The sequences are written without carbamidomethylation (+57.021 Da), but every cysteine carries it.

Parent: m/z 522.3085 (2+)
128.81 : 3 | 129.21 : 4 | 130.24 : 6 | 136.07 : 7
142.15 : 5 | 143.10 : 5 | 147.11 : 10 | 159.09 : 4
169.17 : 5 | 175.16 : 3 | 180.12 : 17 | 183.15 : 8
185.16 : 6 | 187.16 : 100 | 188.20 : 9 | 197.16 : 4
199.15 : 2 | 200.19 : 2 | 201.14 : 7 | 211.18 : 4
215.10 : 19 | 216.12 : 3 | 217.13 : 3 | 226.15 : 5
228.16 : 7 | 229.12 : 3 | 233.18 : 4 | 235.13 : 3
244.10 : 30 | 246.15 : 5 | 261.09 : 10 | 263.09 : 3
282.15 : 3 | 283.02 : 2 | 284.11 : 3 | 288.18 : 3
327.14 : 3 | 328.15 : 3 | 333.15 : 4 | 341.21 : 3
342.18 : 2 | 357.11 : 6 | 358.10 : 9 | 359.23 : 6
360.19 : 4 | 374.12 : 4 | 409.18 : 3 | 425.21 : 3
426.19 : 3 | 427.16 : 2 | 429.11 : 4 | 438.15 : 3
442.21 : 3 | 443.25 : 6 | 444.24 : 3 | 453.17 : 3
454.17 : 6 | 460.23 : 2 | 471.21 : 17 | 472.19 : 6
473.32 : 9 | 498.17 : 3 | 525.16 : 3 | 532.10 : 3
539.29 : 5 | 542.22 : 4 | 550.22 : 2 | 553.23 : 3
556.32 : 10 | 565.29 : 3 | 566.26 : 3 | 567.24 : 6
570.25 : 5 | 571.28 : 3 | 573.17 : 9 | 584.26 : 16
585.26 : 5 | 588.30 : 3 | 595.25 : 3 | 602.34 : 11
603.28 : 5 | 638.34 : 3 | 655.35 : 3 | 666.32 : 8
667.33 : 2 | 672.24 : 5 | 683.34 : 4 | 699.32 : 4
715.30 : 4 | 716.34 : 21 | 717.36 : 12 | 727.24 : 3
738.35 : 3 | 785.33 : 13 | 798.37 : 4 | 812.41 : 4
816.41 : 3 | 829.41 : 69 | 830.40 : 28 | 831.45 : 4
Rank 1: TILNENIVK, 0.99
Mods: none; Formula: C46H82N12O15; Error: +0.2 ppm; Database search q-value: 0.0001; Protein: 3-keto-disaccharide hydrolase domain-containing protein (Tery_3511, Q10YS3); Residues: 55-63; Neutral mass: 1042.602 Da; Residues the ladder does not order: T1-I2, N6-I7
What each peak is:
y(1) 147.11
y(2) 246.15
y(4) 473.32
y(5) 602.34
y(6) 716.34
y(7) 829.41
b(2) 215.10
b(3) 328.15
b(4) 442.21
b(7) 798.37
y(3)-H2O 341.21
y(5)-H2O 584.26
y(6)-NH3 699.32
y(7)-NH3 812.41
b(2)-H2O 197.16
b(4)-NH3 425.21
a(2) 187.16
y(5) M+1 603.28
y(6) M+1 717.36
y(7) M+1 830.40

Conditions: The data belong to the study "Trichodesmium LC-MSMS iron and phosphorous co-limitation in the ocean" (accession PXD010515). Sample: Trichodesmium erythraeum IMS101. Digestion was done with trypsin. The data come from Orbitrap Fusion. The fragment scans are low resolution (about ±0.5 m/z).